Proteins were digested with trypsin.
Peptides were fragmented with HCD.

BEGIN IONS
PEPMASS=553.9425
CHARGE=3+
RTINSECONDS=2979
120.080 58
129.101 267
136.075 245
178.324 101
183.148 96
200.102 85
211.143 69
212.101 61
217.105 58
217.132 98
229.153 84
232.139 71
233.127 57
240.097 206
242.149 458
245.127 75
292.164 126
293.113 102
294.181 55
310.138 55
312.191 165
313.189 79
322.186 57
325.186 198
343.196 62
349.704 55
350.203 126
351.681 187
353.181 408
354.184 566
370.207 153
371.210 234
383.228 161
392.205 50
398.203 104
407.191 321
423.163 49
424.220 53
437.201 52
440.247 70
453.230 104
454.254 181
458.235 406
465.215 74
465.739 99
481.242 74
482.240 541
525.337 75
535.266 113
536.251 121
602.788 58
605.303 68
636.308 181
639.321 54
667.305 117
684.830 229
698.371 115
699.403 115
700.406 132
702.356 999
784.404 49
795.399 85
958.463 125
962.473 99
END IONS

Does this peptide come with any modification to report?
Negative.

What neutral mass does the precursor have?
1658.806 Da, which is the difference m/z − 1.00728 multiplied by 3.

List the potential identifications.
{"YKPPPDPYPFPEGR": 0.99}

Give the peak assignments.
232.139 → y(2)
458.235 → y(4)
605.303 → y(5)
702.356 → y(6)
351.681 → y(6)++
962.473 → y(8)
636.308 → y(11)++
684.830 → y(12)++
292.164 → b(2)
795.399 → b(7)
398.203 → b(7)++
958.463 → b(8)
371.210 → b(3)-H2O
310.138 → internal-PPD
407.191 → internal-PPPD
667.305 → internal-PPPDPY
120.080 → Imm-F
136.075 → Imm-Y

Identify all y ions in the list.
y2, y4, y5, y6, y8, y11 and y12.

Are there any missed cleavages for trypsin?
Count: 0.

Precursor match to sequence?
Using the theoretical m/z of 553.9437, one obtains an error of -2.2 ppm.

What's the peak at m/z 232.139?
At m/z 232.139: y(2), corresponding to the last 2 residues (GR), charge 1+.